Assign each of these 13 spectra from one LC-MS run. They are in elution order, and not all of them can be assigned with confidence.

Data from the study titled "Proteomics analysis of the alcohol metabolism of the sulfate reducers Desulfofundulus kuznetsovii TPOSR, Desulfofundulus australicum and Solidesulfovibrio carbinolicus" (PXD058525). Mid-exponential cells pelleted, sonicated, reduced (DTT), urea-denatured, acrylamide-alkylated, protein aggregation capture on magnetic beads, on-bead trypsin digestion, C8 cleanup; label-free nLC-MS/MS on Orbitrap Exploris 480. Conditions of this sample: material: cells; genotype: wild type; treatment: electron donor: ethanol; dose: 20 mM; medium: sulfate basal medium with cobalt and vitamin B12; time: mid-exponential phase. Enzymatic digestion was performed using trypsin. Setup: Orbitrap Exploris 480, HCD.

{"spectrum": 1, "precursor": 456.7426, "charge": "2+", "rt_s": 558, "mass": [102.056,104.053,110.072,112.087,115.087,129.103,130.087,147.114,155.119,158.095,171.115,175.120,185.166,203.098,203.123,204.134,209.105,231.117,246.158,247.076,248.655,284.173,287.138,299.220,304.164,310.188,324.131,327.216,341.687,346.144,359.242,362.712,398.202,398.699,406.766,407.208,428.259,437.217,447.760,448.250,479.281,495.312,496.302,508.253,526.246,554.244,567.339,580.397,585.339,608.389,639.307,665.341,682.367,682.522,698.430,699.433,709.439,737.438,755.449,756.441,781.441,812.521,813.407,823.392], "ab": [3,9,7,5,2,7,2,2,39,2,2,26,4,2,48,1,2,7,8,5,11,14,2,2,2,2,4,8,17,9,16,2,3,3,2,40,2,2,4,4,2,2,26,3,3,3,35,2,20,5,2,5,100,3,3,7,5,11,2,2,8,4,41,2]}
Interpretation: VMDAHLAR
Confidence: 99%
Modifications: none | Mass error: +6.5 ppm | Protein: Insulinase family protein (C3Y92_03485, A0A4P6HIV1) | Neutral mass: 911.471 Da
Fragment ions:
- 104.053: Imm-M
- 110.072: Imm-H
- 112.087: Imm-R-NH3
- 158.095: y1-NH3
- 175.120: y1
- 203.123: a2
- 209.105: int AH
- 231.117: b2
- 246.158: y2
- 247.076: int MD
- 248.655: y4++
- 284.173: y5++
- 324.131: int DAH
- 341.687: y6++
- 346.144: b3
- 359.242: y3
- 398.202: y7-H2O++
- 398.699: y7-NH3++
- 407.208: y7++
- 437.217: int DAHL
- 496.302: y4
- 526.246: a5
- 554.244: b5
- 567.339: y5
- 665.341: y6-NH3
- 682.367: y6
- 813.407: y7

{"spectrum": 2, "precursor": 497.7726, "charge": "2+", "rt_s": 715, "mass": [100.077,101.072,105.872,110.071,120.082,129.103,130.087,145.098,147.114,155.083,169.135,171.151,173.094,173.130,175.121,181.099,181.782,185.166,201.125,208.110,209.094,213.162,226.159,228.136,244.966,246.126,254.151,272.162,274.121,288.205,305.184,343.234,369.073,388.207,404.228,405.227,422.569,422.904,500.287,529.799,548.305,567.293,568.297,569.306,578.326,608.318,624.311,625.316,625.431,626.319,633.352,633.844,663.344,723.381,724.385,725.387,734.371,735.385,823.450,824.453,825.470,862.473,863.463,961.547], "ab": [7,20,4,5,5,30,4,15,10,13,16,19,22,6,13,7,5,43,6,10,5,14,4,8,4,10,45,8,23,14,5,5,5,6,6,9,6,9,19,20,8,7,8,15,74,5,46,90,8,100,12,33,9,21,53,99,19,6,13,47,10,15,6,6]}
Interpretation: ATVVGYTQR
Confidence: 99%
Modifications: none | Mass error: +6.3 ppm | Protein: Phenylacetate-coenzyme A ligase (C3Y92_11740, A0A4P6HLJ0) | Neutral mass: 993.531 Da
Fragment ions:
- 101.072: Imm-Q
- 145.098: a2
- 155.083: b2-H2O
- 173.094: b2
- 175.121: y1
- 254.151: b3-H2O
- 272.162: b3
- 404.228: y3
- 567.293: y4
- 624.311: y5
- 723.381: y6

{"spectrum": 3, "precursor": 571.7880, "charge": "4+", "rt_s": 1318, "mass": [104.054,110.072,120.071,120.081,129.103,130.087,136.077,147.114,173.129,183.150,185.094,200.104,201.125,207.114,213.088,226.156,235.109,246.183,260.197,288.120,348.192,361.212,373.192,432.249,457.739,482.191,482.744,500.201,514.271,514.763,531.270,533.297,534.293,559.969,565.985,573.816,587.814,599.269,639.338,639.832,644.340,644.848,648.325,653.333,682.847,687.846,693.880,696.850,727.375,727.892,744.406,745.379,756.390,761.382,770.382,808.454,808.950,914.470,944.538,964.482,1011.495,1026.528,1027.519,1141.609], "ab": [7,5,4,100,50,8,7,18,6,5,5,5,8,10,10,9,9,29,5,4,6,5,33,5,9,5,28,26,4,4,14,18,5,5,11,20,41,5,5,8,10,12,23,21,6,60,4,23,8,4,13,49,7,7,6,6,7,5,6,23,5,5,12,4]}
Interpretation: AYIAHRHDPLMSFPDTADVK
Confidence: 99%
Modifications: none | Mass error: +5.4 ppm | Protein: Thiosulfate reductase (C3Y92_16355, A0A4P6HN92) | Neutral mass: 2283.123 Da
Fragment ions:
- 104.054: Imm-M
- 110.072: Imm-H
- 120.081: Imm-F
- 129.103: y1-H2O
- 130.087: y1-NH3
- 136.077: Imm-Y
- 147.114: y1
- 185.094: int DP-CO
- 207.114: a2
- 213.088: int DP
- 235.109: b2
- 246.183: y2
- 288.120: int DTA
- 348.192: b3
- 361.212: y3
- 373.192: y7++
- 432.249: y4
- 482.744: b8++
- 500.201: int PDTAD
- 531.270: b9++
- 533.297: y5
- 587.814: b10++
- 599.269: int PDTADV
- 648.325: y6
- 653.333: b11++
- 687.846: b12-H2O++
- 696.850: b12++
- 745.379: y7
- 761.382: b13-H2O++
- 770.382: b13++
- 964.482: b8

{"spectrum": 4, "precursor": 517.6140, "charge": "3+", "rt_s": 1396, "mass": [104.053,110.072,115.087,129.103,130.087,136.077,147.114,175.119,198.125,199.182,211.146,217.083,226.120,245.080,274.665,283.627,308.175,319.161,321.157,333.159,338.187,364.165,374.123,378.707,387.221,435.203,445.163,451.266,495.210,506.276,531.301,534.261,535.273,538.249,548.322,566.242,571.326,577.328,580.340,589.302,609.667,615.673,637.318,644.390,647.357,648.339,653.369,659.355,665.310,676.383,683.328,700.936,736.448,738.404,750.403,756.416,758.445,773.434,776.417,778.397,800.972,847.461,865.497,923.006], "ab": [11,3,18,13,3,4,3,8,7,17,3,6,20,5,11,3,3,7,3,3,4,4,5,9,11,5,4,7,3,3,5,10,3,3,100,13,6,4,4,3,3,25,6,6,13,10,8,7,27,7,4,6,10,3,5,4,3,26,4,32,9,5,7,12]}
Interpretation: MPEHAVLPQPLYR
Confidence: 99%
Modifications: none | Mass error: +8.1 ppm | Protein: NAD(P)H-dependent oxidoreductase subunit E (C3Y92_00825, A0A4P6HX88) | Neutral mass: 1549.820 Da
Fragment ions:
- 104.053: Imm-M
- 110.072: Imm-H
- 136.077: Imm-Y
- 175.119: y1
- 198.125: int PQ-CO
- 211.146: int LP
- 226.120: int PQ
- 274.665: y4++
- 283.627: b5++
- 308.175: int HAV
- 321.157: y2-NH3
- 333.159: b6++
- 338.187: y2
- 364.165: int PEH
- 378.707: y6-NH3++
- 387.221: y6++
- 435.203: int PEHA
- 451.266: y3
- 495.210: b4
- 531.301: y4-NH3
- 538.249: a5
- 548.322: y4
- 566.242: b5
- 637.318: a6
- 647.357: int PEHAVL
- 659.355: y5-NH3
- 665.310: b6
- 676.383: y5
- 750.403: a7
- 756.416: y6-NH3
- 773.434: y6
- 778.397: b7

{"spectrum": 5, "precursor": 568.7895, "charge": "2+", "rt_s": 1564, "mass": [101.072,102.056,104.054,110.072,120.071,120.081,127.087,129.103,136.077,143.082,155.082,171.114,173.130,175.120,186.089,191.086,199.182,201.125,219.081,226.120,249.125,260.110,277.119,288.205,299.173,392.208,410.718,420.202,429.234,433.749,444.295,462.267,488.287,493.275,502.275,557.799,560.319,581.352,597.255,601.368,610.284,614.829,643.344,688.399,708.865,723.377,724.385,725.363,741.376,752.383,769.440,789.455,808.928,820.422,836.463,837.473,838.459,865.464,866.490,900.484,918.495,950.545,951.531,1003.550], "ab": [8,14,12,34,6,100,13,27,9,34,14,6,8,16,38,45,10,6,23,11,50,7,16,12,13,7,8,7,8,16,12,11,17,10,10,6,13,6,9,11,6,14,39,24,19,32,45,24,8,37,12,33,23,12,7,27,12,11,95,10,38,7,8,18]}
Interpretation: SMETSLAELR
Confidence: 99%
Modifications: none | Mass error: +8.9 ppm | Protein: Uncharacterized protein (C3Y92_19130, A0A4P6HUQ9) | Neutral mass: 1135.564 Da
Fragment ions:
- 102.056: Imm-E
- 104.054: Imm-M
- 175.120: y1
- 191.086: a2
- 219.081: b2
- 288.205: y2
- 488.287: y4
- 601.368: y5
- 688.399: y6
- 789.455: y7
- 900.484: y8-H2O
- 918.495: y8
Probable co-eluting peptide: FEPGPTEDKLILSMGPQHPSTHGVLR (5+, m/z 569.50): b2 277.119, y4 444.295, y5 581.352, y7 769.440, y8 866.490, y9 1003.550

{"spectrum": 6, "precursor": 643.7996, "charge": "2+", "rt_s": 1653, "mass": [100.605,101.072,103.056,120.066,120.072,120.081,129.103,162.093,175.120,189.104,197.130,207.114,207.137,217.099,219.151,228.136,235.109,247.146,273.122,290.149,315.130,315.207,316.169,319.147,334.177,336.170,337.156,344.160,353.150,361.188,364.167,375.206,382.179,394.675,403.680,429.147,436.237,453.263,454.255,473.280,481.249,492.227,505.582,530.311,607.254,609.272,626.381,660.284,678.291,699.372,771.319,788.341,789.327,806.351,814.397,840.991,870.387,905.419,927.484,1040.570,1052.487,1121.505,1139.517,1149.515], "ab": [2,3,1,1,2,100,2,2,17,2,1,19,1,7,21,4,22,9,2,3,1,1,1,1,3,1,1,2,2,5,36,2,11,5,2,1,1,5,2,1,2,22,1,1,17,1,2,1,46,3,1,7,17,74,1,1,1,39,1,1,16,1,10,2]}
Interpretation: FSFVQADMADR
Confidence: 99%
Modifications: none | Mass error: +6.6 ppm | Protein: Capsular biosynthesis protein CpsI (C3Y92_20000, A0A4V0YRF9) | Neutral mass: 1285.585 Da
Fragment ions:
- 101.072: Imm-Q
- 120.081: Imm-F
- 175.120: y1
- 207.114: a2
- 217.099: b2-H2O
- 219.151: int FV-CO
- 228.136: int VQ
- 235.109: b2
- 247.146: int FV
- 273.122: y2-NH3
- 290.149: y2
- 315.130: int QAD
- 316.169: int SFV-H2O
- 334.177: int SFV
- 344.160: y3-NH3
- 361.188: y3
- 364.167: b3-H2O
- 375.206: int FVQ
- 382.179: b3
- 394.675: y7-H2O++
- 403.680: y7++
- 481.249: b4
- 492.227: y4
- 607.254: y5
- 660.284: y6-H2O
- 678.291: y6
- 788.341: y7-H2O
- 789.327: y7-NH3
- 806.351: y7
- 905.419: y8
- 1052.487: y9
- 1121.505: y10-H2O
- 1139.517: y10

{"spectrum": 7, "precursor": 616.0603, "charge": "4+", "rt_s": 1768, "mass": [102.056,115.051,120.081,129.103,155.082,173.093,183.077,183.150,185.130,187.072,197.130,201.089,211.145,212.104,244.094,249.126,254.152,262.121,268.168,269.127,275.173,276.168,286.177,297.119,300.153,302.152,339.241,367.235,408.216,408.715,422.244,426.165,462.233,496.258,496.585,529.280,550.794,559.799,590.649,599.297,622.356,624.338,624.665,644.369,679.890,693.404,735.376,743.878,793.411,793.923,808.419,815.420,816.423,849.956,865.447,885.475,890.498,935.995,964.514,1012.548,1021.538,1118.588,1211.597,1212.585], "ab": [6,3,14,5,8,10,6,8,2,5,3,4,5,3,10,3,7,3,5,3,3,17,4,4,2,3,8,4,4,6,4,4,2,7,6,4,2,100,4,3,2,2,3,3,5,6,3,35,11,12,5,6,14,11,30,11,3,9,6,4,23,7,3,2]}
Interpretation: EAGGEFTALVPGRDTLFTHADTR
Confidence: 90%
Modifications: none | Mass error: +3.5 ppm | Protein: Uncharacterized protein (C3Y92_10105, A0A4P6HNE9) | Neutral mass: 2460.212 Da
Fragment ions:
- 102.056: a1
- 120.081: Imm-F
- 173.093: a2
- 183.077: b2-H2O
- 201.089: b2
- 244.094: int GGE
- 254.152: int VPG
- 276.168: y2
- 286.177: int TAL
- 297.119: b4-H2O
- 300.153: y5++
- 426.165: b5-H2O
- 462.233: y4
- 496.258: y13+++
- 529.280: y14+++
- 590.649: y16+++
- 599.297: y5
- 624.338: y17+++
- 735.376: y20+++
- 743.878: y13++
- 793.411: y14++
- 849.956: y15++
- 885.475: y16++
- 935.995: y17++
Probable co-eluting peptide: LPGVGDASIFGAK (2+, m/z 616.34): b2 211.145, b3 268.168, y3 275.173, b4 367.235, y4 422.244, y6 622.356, y9 865.447, y10 964.514, y11 1021.538, y12 1118.588

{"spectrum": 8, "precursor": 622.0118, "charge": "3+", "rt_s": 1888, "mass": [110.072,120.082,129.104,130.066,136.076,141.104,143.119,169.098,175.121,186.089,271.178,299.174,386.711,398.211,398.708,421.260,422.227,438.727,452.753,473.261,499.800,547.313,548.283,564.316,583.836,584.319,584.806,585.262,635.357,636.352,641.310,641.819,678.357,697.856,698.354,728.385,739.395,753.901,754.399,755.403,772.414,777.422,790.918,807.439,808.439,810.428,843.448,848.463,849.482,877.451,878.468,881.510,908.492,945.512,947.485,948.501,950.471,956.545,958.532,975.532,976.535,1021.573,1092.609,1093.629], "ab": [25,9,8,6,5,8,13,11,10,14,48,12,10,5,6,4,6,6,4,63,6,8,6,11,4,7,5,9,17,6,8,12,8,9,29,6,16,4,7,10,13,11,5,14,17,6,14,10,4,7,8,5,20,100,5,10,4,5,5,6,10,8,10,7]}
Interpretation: SRPEDIPLLAHAFIER
Confidence: 99%
Modifications: none | Mass error: +7.1 ppm | Protein: Fis family transcriptional regulator (C3Y92_03345, A0A4P6HRF4) | Neutral mass: 1863.014 Da
Fragment ions:
- 110.072: Imm-H
- 120.082: Imm-F
- 175.121: y1
- 386.711: y6++
- 398.211: b7++
- 422.227: y7++
- 564.316: y4
- 583.836: y10++
- 585.262: b5
- 635.357: y5
- 698.354: b6
- 753.901: y13-NH3++
- 754.399: y6-H2O
- 772.414: y6
- 843.448: y7
- 908.492: b8
- 956.545: y8
- 1021.573: b9
- 1092.609: b10
Probable co-eluting peptide: AGGIPAVMSELAK (2+, m/z 622.34): b3 186.089, b4 299.174, y5 547.313, y6 678.357, y7 777.422, y8 848.463, y9 945.512

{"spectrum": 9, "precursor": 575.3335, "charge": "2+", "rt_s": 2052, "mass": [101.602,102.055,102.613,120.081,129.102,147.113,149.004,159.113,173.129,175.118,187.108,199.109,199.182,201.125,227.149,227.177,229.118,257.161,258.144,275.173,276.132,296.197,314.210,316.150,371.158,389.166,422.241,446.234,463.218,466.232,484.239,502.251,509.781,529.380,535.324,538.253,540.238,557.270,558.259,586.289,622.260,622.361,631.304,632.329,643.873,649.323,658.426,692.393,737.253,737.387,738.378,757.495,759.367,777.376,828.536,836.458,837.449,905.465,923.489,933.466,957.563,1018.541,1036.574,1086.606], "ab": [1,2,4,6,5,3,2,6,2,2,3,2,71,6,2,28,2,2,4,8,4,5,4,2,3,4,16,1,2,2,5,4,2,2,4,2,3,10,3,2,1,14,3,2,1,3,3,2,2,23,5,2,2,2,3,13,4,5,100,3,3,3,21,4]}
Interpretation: ILSVDSLFQK
Confidence: 99%
Modifications: none | Mass error: +7.2 ppm | Protein: Chemotaxis protein CheW (C3Y92_05200, A0A4P6HL87) | Neutral mass: 1148.652 Da
Fragment ions:
- 120.081: Imm-F
- 129.102: y1-H2O
- 147.113: y1
- 159.113: int SV-CO
- 173.129: int LS-CO
- 187.108: int SV
- 199.182: a2
- 201.125: int LS
- 227.177: b2
- 257.161: y2-H2O
- 258.144: y2-NH3
- 275.173: y2
- 296.197: b3-H2O
- 314.210: b3
- 316.150: int DSL
- 422.241: y3
- 463.218: int DSLF
- 509.781: y9-H2O++
- 535.324: y4
- 622.361: y5
- 737.387: y6
- 836.458: y7
- 923.489: y8
- 1036.574: y9

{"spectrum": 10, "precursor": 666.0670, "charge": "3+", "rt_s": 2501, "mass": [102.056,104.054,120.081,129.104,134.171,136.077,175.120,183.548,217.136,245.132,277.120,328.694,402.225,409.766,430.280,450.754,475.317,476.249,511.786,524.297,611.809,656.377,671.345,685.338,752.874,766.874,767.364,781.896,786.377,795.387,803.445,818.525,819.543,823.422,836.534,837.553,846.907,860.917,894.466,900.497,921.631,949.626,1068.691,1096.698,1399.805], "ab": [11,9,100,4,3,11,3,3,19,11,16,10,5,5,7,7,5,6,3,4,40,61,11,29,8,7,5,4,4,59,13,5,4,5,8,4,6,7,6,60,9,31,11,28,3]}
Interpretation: VGLLRPVTLFPFPEAALR
Confidence: 90%
Modifications: none | Mass error: +6.1 ppm | Protein: 3-methyl-2-oxobutanoate dehydrogenase subunit beta (C3Y92_16765, A0A4P6HNH4) | Neutral mass: 1995.179 Da
Fragment ions:
- 102.056: Imm-E
- 120.081: Imm-F
- 129.104: a2
- 175.120: y1
- 217.136: int FP-CO
- 245.132: int FP
- 328.694: y6++
- 402.225: y7++
- 409.766: b8-H2O++
- 430.280: y4
- 450.754: y8++
- 475.317: b9++
- 656.377: y6
- 803.445: y7
- 818.525: b8-H2O
- 836.534: b8
- 900.497: y8
- 921.631: a9
- 949.626: b9
- 1096.698: b10

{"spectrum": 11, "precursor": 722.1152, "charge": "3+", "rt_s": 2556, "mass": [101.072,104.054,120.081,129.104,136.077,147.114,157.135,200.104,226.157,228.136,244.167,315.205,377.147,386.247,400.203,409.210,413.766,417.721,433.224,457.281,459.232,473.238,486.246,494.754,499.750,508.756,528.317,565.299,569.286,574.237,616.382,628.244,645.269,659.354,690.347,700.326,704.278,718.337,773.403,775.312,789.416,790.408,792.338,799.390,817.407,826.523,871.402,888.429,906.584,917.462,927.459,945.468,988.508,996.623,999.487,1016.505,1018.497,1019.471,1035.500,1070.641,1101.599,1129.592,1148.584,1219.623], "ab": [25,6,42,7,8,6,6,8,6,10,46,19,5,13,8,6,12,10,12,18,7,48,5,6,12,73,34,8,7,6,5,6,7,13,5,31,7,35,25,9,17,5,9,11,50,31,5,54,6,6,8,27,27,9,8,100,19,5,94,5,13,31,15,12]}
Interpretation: KAPVAVIGLGYVGLPLAVSLAR
Confidence: 60%
Neutral mass: 2163.324 Da
Fragment ions:
- 136.077: Imm-Y
- 413.766: y8++
- 528.317: y5-NH3
- 616.382: y6
- 826.523: y8
- 906.584: b10
- 996.623: y10
Probable co-eluting peptide: EFRPGMVQAIFDNMAAAAPK (3+, m/z 722.03): y1 147.114, y2 244.167, y3 315.205, b3 433.224, y5 457.281, b6 718.337, y8 773.403, b7 817.407, y9 888.429, b8 945.468, b9 1016.505, y10 1035.500, b10 1129.592, y11 1148.584, y12 1219.623

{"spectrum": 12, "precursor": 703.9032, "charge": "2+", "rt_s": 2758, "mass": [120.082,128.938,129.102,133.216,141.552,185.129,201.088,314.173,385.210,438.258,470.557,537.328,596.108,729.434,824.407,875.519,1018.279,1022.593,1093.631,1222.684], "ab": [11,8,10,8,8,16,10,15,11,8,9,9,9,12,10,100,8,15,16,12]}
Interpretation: LAEAFPFFVLPR
Confidence: 90%
Modifications: none | Mass error: +11.4 ppm | Protein: Uncharacterized protein (C3Y92_20435, A0A4V0YRF7) | Neutral mass: 1405.792 Da
Fragment ions:
- 120.082: Imm-F
- 185.129: b2
- 201.088: int AE
- 314.173: b3
- 385.210: b4
- 438.258: y7++
- 875.519: y7
- 1022.593: y8
- 1093.631: y9
- 1222.684: y10

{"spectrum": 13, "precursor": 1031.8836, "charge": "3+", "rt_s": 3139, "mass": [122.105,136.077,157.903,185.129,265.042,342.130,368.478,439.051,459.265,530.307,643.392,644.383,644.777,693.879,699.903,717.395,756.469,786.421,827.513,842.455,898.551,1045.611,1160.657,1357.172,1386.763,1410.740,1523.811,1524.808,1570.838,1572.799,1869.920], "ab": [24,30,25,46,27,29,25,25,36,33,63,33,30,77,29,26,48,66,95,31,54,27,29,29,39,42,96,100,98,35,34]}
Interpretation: ALVVNFPHNPTGYLPSPEDFAAILAAAAAR
Confidence: 90%
Modifications: none | Mass error: +6.7 ppm | Protein: Aminotransferase (C3Y92_06710, A0A4V0YQN7) | Neutral mass: 3092.629 Da
Fragment ions:
- 136.077: Imm-Y
- 185.129: b2
- 342.130: int PED
- 459.265: y5
- 530.307: y6
- 643.392: y7
- 644.383: b6
- 693.879: y14++
- 756.469: y8
- 827.513: y9
- 842.455: y17++
- 898.551: y10
- 1045.611: y11
- 1160.657: y12
- 1386.763: y14
- 1410.740: b13
- 1523.811: b14
- 1524.808: b14 M+1
- 1570.838: y16